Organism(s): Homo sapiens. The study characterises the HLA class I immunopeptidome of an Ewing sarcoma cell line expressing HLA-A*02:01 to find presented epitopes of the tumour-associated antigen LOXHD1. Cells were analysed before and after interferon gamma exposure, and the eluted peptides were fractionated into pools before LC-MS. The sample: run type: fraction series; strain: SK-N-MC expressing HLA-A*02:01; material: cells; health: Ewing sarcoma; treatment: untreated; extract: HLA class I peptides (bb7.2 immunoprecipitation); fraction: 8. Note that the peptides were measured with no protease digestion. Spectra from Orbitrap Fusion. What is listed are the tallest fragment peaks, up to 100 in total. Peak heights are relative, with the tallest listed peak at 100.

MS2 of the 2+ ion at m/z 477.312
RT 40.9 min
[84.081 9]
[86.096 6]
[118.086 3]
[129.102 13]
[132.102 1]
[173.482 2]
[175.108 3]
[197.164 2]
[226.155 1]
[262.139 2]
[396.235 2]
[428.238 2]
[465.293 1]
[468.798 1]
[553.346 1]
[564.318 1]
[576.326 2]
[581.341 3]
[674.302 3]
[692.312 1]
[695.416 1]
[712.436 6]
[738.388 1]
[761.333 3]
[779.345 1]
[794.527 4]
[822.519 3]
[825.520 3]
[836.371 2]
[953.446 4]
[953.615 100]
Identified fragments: 84.081 immonium K-NH3 | 86.096 immonium L/I | 132.102 y1 | 468.798 p-NH3 2+ | 553.346 a5 | 564.318 b5-NH3 | 581.341 b5 | 712.436 y6 | 794.527 a7 | 822.519 b7 | 825.520 y7 | 953.615 p
Suggested sequence: KLTTHKII (90%)
Mods: none | Bonds covered: 4 of 7